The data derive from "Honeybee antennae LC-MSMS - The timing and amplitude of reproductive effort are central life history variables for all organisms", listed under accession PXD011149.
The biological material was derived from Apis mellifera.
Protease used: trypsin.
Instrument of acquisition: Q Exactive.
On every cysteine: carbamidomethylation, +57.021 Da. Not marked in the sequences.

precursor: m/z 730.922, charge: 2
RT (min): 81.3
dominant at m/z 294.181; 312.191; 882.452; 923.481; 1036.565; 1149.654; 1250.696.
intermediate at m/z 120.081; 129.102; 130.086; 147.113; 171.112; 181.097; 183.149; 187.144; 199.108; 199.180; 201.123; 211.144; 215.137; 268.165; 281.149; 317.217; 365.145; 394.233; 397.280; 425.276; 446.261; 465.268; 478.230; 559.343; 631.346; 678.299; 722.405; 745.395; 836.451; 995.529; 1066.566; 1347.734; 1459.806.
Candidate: LPTLISNYIEAVK
Match confidence: firm
Mods: none | Formula: C68H113N15O20 | Theoretical neutral mass: 1459.8286 Da | Intensity explained: 71% | Cleavages seen: 10 of 12 | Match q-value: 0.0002 | Source protein: Vitellogenin (Vg, Q868N5) | Position in protein: 897-909
Peaks accounted for: {"y1-H2O": 129.102, "y1-NH3": 130.086, "y1": 147.113, "int AV": 171.112, "int PT-H2O": 181.097, "a2": 183.149, "int TL-CO": 187.144, "int PT": 199.108, "int IS": 201.123, "b2": 211.144, "int TL": 215.137, "b3-H2O": 294.181, "b3": 312.191, "y3": 317.217, "int SNY": 365.145, "a4": 397.280, "b4": 425.276, "y4": 446.261, "int ISNY": 478.230, "y5": 559.343, "y6": 722.405, "y7": 836.451, "y8": 923.481, "y9": 1036.565, "y10": 1149.654, "y11": 1250.696}